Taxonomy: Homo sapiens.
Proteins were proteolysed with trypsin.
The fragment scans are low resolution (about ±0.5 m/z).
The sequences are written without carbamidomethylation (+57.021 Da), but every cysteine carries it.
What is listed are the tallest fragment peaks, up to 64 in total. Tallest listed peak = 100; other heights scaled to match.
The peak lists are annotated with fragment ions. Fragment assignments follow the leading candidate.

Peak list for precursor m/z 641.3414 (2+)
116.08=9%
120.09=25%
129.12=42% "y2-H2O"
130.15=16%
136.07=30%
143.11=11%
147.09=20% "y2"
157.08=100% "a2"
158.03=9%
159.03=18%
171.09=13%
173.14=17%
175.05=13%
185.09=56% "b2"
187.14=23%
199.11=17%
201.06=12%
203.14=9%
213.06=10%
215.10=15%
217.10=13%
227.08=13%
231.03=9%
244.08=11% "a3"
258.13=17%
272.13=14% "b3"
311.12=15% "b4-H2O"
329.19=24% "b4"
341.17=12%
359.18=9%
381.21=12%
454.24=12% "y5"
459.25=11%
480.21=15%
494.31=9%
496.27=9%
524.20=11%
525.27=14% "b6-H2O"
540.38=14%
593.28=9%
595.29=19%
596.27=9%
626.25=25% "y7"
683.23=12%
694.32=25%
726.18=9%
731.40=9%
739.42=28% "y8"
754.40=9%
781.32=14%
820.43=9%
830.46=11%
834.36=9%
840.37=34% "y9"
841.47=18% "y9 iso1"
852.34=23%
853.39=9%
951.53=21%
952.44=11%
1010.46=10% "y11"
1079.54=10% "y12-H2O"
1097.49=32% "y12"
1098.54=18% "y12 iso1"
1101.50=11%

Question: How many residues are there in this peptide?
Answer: Number of residues: 14.

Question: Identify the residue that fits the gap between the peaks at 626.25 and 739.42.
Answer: Taking the difference yields 113.17, in agreement with leucine or isoleucine (L/I), residue mass 113.08.

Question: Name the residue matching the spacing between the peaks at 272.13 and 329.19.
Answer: Delta = 57.06; match: glycine (G) (residue mass 57.02).

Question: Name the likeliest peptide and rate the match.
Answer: AISGLTIDGHAVGA (firm, 99%)

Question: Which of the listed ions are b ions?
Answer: b2, b3 and b4.

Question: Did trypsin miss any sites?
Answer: No.

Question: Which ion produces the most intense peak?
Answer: The annotation at m/z 157.08 is a2, which stands for the first 2 residues (AI), charge 1+, minus CO.